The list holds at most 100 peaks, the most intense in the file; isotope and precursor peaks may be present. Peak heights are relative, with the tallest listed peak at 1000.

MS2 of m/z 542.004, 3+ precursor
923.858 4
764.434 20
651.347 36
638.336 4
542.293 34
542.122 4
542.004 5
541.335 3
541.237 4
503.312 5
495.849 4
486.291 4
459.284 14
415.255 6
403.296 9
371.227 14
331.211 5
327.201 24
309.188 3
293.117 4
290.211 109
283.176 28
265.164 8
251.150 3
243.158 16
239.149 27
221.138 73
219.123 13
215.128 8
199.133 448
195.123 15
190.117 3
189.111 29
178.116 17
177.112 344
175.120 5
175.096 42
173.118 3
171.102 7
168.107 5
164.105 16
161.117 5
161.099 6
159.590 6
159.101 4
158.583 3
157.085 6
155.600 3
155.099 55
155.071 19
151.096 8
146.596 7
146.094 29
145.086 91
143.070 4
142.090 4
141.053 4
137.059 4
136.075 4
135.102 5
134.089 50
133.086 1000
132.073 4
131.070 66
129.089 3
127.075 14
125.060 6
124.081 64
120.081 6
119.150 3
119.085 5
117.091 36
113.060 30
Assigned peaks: no assignments
Likeliest peptide: unassigned

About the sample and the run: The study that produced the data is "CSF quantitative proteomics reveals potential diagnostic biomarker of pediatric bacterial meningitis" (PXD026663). Species sampled: Homo sapiens. Experimental condition: material: cerebrospinal fluid. Protein digestion was performed with trypsin. Instrument | Q Exactive. Fragments with a clear isotope pattern were recalculated as singly charged ions.